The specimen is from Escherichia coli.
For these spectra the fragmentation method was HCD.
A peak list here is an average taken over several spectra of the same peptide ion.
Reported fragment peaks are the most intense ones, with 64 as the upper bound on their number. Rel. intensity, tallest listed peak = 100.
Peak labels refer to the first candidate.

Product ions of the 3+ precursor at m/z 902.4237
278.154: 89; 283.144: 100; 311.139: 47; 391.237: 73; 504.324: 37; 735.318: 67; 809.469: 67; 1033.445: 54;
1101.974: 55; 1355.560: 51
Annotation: 278.15 = y2 +MK, 391.24 = y3 +L, 504.32 = y4 +I, 809.47 = y7 +PAH, 311.14 = b2 +YF, 1355.56 = b11, 283.14 = a2
Peptide call: YFADHETGRYDFHQEPAHILMK [0.80]; else YFADHETGRYN(deam)FHQEPAHILMK [0.05]